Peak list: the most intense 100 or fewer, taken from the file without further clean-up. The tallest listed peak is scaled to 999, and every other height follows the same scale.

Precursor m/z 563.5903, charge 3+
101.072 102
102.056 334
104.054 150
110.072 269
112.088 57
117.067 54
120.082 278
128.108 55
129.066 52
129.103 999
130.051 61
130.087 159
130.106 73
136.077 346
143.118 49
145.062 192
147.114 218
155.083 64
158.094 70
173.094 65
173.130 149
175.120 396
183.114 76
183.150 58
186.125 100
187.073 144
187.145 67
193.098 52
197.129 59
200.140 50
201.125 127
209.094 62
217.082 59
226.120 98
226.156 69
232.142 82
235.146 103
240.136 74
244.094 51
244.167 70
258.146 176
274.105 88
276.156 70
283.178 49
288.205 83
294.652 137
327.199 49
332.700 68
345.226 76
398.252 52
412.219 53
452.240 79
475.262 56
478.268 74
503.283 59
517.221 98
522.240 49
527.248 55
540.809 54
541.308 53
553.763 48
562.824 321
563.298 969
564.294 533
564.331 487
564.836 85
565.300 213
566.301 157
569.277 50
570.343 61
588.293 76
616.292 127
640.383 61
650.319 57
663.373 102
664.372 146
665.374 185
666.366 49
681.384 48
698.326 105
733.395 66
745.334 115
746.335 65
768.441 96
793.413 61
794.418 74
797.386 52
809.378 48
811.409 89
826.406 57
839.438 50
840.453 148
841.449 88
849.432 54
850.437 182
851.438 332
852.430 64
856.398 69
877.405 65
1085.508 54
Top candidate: MDRNVEM(ox)FM(ox)NIEK
How sure: 99%
Formula: C69H113N19O24S3 | Precursor error: +7.3 ppm | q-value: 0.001 | Protein: SWI/SNF complex subunit SMARCC1 (SMARCC1, Q92922) | Measured neutral mass: 1687.749 Da | Order not fixed by the main ion series: M1-N4, N10-I11
Annotation:
* 102.056 = E immonium
* 104.054 = M immonium
* 112.088 = R-NH3 immonium
* 120.082 = F immonium
* 129.103 = y1-H2O+
* 130.087 = y1-NH3+
* 130.106 = y1-H2O+ isotope
* 147.114 = y1+
* 258.146 = y2-H2O+
* 276.156 = y2+
* 503.283 = y4+
* 517.221 = b4+
* 588.293 = a5+
* 616.292 = b5+
* 650.319 = y5+
* 733.395 = y6-CH4SO+
* 745.334 = b6+
* 746.335 = b6+ isotope
* 797.386 = y6+

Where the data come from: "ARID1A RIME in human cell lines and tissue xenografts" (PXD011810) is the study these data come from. Sample origin: Homo sapiens. The study identifies chromatin-bound proteins interacting with ARID1A, BRG1 and estrogen receptor alpha in MCF7 breast cancer cells, and with estrogen receptor alpha in ER-positive patient-derived xenografts, using RIME (rapid immunoprecipitation mass spectrometry of endogenous proteins). IgG pull-downs serve as controls, and xenograft samples were quantified by TMT-multiplexed qPLEX-RIME. DSG and formaldehyde double crosslinking, chromatin isolation, antibody immunoprecipitation with Protein A Dynabeads, on-bead trypsin digestion, C18 cleanup; non-quantitative runs on Q Exactive HF with data-dependent top-10 HCD MS2. Experimental condition: treatment: BRG1 immunoprecipitation; extract: chromatin-bound proteins (RIME); method: Q Exactive HF, data-dependent MS2, label-free. Proteins were proteolysed with trypsin. Fragmentation technique: HCD.